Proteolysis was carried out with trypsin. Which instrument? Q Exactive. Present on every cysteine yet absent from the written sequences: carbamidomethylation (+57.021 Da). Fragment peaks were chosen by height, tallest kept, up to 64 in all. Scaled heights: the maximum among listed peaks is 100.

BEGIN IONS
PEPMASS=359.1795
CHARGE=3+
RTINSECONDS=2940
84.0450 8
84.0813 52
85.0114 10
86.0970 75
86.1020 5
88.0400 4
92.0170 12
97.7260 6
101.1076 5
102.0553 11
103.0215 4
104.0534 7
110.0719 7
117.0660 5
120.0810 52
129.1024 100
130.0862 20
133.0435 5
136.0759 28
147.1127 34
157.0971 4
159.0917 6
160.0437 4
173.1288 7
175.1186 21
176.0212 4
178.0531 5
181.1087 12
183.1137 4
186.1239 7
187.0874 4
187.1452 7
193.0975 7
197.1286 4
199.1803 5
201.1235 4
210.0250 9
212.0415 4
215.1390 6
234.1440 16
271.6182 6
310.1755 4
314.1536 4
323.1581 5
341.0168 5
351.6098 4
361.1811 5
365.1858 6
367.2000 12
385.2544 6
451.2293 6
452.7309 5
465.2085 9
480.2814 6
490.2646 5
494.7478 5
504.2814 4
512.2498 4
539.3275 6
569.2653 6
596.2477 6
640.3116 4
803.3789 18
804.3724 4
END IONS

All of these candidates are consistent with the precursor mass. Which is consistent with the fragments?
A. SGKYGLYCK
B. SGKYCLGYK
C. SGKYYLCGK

The peptide is SGKYCLGYK (B). The matched b and y ions number 5 for A, 9 for B and 5 for C.

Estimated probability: 0.99
Identified fragments: y1 147.1127, y2 310.1755, y3 367.2000, y4 480.2814, y5 640.3116, y6 803.3789, y8(2+) 494.7478, b5 596.2477, b8(2+) 465.2085, y1-18 129.1024, y1-17 130.0862, a2 117.0660, Imm-K-17 84.0813, Imm-L/I 86.0970, Imm-K 101.1076, Imm-C(cam) 133.0435, Imm-Y 136.0759